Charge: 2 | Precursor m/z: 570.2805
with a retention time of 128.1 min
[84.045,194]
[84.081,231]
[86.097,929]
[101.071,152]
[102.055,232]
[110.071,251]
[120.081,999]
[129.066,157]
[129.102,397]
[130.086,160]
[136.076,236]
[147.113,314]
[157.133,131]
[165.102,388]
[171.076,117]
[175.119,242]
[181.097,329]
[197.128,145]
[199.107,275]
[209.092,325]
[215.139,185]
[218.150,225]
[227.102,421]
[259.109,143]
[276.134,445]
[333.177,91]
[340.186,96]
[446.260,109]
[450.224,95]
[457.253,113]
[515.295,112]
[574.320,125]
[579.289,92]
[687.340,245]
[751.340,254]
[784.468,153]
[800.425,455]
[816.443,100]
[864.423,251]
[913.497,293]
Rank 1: FQIGDTVM[Oxidation]GR, 90%
PTMs: oxidation on M8
Precursor error: +2.1 ppm
Explained intensity: 44%
Cleavages seen: 4 of 9
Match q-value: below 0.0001
Protein match: Delta(14)-sterol reductase LBR (lbr, A0A8M9PP65)
Position in protein: 6-15
Precursor neutral mass: 1138.546 Da
Order not fixed by the main ion series: F1-Q2, G4-D5, T6-G9
Matched peaks:
- immonium Q-NH3, 84.05
- immonium L/I, 86.10
- immonium Q, 101.07
- immonium F, 120.08
- y1, 175.12
- b2-NH3, 259.11
- b2, 276.13
- y5-CH4SO, 515.30
- y5, 579.29
- y7-CH4SO, 687.34
- y7, 751.34
- y8-CH4SO, 800.43
- y8, 864.42
Probable second peptide in the scan: EPPEIQLDAK (2+, m/z 570.30): y1 147.11, y2 218.15, b2 227.10, y3 333.18, y4 446.26, y5 574.32, y7 816.44, y8 913.50

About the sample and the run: This one is from Danio rerio. Proteomics of whole brain homogenates from zebrafish larvae carrying the gabra1 sa43718 nonsense allele compared with wildtype siblings. Pools of nine brains per genotype with two biological replicates were analysed to find proteins with abnormal expression after loss of gabra1 function. The sample: material: whole brain homogenate. The enzyme used for digestion was trypsin. Tandem mass spectra were obtained on Q Exactive.